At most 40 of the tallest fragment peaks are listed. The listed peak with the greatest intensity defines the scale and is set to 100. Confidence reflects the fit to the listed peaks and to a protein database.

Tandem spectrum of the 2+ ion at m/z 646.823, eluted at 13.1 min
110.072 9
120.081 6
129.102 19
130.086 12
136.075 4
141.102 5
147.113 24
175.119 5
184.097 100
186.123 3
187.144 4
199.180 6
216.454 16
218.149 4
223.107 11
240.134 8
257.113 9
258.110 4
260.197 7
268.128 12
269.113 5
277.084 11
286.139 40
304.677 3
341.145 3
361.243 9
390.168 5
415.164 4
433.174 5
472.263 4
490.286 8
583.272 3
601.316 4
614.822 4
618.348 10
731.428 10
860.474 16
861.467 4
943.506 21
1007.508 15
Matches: {"GK[+100.0160]M[+15.9949]ELQETIK": 0.99}
Modified residues: succinylation on K2 and oxidation on M3
Molecular formula: C54H93N13O21S
Calculated mass: 1291.6330 Da
Bond coverage: 8 of 9
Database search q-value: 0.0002
Protein: NADH dehydrogenase [ubiquinone] 1 alpha subcomplex subunit 6 (Ndufa6, Q9CQZ5)
Protein positions: 89-98
Taxon: Mus musculus
Interpreted peaks:
110.072 9 unknown
120.081 6 unknown
129.102 19 y1-H2O
130.086 12 y1-NH3
136.075 4 unknown
141.102 5 unknown
147.113 24 y1
175.119 5 unknown
184.097 100 unknown
186.123 3 unknown
187.144 4 unknown
199.180 6 unknown
216.454 16 unknown
218.149 4 unknown
223.107 11 unknown
240.134 8 unknown
257.113 9 unknown
258.110 4 int. QE
260.197 7 y2
268.128 12 b2-H2O
269.113 5 b2-NH3
277.084 11 int. M[+15.9949]E
286.139 40 b2
304.677 3 unknown
341.145 3 unknown
361.243 9 y3
390.168 5 int. M[+15.9949]EL
415.164 4 b3-H2O
433.174 5 b3
472.263 4 unknown
490.286 8 y4
583.272 3 unknown
601.316 4 y5-NH3
614.822 4 p-CH4SO(2+)
618.348 10 y5
731.428 10 y6
860.474 16 y7
861.467 4 unknown
943.506 21 y8-CH4SO
1007.508 15 y8

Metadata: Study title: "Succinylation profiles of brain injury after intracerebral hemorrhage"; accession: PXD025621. This sample is of Mus musculus origin. The sample: strain: C57BL/6; material: brain tissue; treatment: sham (saline injection); time: 3 days after surgery; extract: succinyllysine-enriched peptides. Proteins were proteolysed with trypsin. Instrument: Q Exactive HF (fragmentation by HCD).